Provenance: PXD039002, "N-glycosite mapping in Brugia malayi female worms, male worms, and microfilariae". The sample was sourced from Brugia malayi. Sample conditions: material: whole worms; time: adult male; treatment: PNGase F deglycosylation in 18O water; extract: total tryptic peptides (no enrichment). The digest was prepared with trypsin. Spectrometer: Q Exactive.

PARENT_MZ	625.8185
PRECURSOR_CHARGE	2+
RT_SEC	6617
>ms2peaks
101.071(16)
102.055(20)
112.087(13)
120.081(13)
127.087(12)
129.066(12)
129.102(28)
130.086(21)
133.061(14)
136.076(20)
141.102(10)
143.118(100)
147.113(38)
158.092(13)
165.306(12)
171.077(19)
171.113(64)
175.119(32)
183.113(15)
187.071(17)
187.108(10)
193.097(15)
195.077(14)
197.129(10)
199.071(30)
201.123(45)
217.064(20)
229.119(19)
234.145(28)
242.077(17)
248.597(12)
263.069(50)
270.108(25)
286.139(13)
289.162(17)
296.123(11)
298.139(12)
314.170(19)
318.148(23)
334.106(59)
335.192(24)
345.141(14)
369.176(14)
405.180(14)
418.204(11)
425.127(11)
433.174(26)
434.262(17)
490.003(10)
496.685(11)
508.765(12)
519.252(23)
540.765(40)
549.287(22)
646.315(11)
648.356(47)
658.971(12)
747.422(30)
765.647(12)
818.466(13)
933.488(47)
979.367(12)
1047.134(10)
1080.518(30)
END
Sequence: AVM[Oxidation]DAVVDVTSK
Certainty: confident, 99%
Modifications: oxidation on M3
Calculated monoisotopic mass: 1249.6224 Da
Mass error: +0.0 ppm
Intensity explained: 61%
Protein match: Phosphoglycerate kinase (bma-pgk-1, A0A0H5S3P5)
Order not fixed by the main ion series: A1-V2
Assigned peaks: 129.102: y1-H2O+, 130.086: y1-NH3+, 143.118: a2+, 147.113: y1+, 171.113: b2+, 183.113: internal-VT-H2O, 187.071: internal-DA, 201.123: internal-VT, 234.145: y2+, 263.069: internal-M[Oxidation]D, 286.139: internal-DAV, 314.170: internal-VVD, 318.148: b3+, 334.106: internal-M[Oxidation]DA, 335.192: y3+, 369.176: b4-CH4SO+, 405.180: a4+, 433.174: b4+, 434.262: y4+, 508.765: y10-CH4SO++, 540.765: y10++, 549.287: y5+, 648.356: y6+, 747.422: y7+, 818.466: y8+, 933.488: y9+, 1080.518: y10+